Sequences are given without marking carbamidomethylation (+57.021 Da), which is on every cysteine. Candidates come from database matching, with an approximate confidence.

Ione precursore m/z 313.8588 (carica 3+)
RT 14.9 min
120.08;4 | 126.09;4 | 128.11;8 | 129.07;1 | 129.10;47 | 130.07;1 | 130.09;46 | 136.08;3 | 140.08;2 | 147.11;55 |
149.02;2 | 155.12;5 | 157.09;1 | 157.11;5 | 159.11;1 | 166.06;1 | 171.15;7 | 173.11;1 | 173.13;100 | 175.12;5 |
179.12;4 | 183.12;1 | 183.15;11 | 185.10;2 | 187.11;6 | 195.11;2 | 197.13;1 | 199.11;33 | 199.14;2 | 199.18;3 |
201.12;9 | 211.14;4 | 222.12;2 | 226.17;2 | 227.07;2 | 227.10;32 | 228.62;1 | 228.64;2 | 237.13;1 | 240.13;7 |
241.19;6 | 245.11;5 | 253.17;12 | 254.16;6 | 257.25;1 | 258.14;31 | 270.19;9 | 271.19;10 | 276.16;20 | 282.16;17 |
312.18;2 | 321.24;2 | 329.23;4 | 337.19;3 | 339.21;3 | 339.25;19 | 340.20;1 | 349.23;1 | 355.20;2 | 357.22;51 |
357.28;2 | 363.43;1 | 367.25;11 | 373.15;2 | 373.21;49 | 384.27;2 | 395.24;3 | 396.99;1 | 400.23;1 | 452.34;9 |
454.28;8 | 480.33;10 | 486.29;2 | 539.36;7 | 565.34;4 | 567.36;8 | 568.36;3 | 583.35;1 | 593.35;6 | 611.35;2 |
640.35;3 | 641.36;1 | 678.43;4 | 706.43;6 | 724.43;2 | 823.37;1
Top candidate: SLRPLPEK [almost certain]
Calculated mass: 938.5549 Da
Precursor mass error: -0.4 ppm
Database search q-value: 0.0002
Neutral mass: 938.555 Da
Residues the ladder does not order: S1-L2
Fragment annotation:
129.10 y1-H2O
130.09 y1-NH3
147.11 y1
173.13 a2
179.12 b3++
183.12 b2-H2O
183.15 int PL-CO
187.11 y3++
199.11 int PE-CO
201.12 b2
211.14 int PL
226.17 int RP-CO
227.10 int PE
254.16 int RP
258.14 y2-H2O
270.19 int LR
276.16 y2
329.23 a3
339.21 b3-H2O
340.20 b3-NH3
355.20 y3-H2O
357.22 b3
367.25 int LRP
373.21 y3
454.28 b4
480.33 int LRPL
486.29 y4
567.36 b5
583.35 y5

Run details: Enzymatic digestion was performed using trypsin. The spectra come from Q Exactive HF, and fragmentation was by HCD.